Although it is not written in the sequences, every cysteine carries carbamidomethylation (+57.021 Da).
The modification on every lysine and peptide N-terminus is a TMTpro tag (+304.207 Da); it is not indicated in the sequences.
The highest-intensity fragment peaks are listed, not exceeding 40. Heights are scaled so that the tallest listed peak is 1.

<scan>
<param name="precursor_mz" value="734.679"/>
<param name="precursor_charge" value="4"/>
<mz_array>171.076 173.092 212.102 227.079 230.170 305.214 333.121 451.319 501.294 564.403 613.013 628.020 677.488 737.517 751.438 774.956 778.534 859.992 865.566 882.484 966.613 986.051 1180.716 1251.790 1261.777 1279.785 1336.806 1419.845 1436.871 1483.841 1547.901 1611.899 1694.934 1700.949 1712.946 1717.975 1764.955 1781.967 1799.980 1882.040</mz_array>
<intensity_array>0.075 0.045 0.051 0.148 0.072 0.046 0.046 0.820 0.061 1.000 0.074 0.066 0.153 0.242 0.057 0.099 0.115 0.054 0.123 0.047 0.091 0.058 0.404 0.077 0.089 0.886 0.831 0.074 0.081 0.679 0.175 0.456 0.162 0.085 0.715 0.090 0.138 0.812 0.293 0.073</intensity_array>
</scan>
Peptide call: KPTGSTVGM(ox)QTSVATSTLLK
Assignment confidence: near certain, 99%
Modified residues: oxidation on M9; Formula: C109[13C]21H226N26[15N]6O40S; Calculated mass: 2934.6881 Da; Intensity explained: 86%; Backbone bonds with an ion: 14 of 19; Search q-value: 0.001; From protein: Diphosphomevalonate decarboxylase (Mvd, Q62967); Organism: Rattus norvegicus; Precursor neutral mass: 2934.687 Da
Peak labels: 173.09 (int(AT)), 305.21 (cleaved tag), 333.12 (int(GM(ox)Q)), 451.32 (y1+), 564.40 (y2+), 677.49 (y3+), 737.52 (b1+), 778.53 (y4+), 865.57 (y5+), 966.61 (y6+), 1180.72 (b6+), 1251.79 (a7+), 1261.78 (b7-H2O+), 1279.79 (b7+), 1336.81 (b8+), 1419.85 (b9-CH4SO+), 1483.84 (b9+), 1547.90 (b10-CH4SO+), 1611.90 (b10+), 1694.93 (b11-H2O+), 1712.95 (b11+), 1781.97 (b12-H2O+), 1799.98 (b12+)

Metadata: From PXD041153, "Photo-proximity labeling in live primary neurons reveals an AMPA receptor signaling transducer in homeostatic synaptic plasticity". The analysed material came from Rattus norvegicus. Recorded for this sample: material: primary neurons. Protein cleavage by trypsin. The peptides were measured on Orbitrap Exploris 480. Where isotope peaks gave a fragment's charge, it was converted to its singly charged m/z.